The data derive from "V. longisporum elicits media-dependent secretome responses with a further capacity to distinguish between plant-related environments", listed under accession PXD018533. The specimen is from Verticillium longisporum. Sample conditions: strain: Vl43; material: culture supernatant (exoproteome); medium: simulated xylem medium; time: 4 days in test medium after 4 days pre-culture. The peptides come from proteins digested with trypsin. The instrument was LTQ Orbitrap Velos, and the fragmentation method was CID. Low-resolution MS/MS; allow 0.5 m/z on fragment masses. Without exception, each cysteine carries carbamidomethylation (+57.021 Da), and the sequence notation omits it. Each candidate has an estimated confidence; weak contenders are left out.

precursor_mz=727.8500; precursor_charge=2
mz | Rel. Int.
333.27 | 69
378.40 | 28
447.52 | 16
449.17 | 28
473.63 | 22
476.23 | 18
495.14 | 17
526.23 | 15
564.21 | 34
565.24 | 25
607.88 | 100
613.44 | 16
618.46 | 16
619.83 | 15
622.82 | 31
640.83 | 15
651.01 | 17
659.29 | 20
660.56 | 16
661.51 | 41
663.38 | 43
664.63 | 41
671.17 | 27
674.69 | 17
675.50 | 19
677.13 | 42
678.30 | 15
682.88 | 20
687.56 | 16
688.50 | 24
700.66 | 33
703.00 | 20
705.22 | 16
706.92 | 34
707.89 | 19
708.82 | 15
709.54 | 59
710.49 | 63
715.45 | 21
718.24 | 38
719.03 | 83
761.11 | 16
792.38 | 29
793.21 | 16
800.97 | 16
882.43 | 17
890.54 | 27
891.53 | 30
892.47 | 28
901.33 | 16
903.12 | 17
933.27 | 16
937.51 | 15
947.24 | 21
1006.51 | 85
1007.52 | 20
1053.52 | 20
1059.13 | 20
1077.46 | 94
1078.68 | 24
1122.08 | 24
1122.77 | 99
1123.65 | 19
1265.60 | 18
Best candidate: [+27.9949]-VIHADLDTNDWK, probability 80%
Precursor neutral mass: 1453.685 Da
Ions assigned: y2 at 333.27; y5 at 663.38; y7 at 891.53; y8 at 1006.51; y9 at 1077.46; y10++ at 607.88; b3 at 378.40; b4 at 449.17; b5 at 564.21; b7 at 792.38; b10 at 1122.77; b6-H2O at 659.29; precursor-H2O++ at 719.03; b7 isotope at 793.21; b10 isotope at 1123.65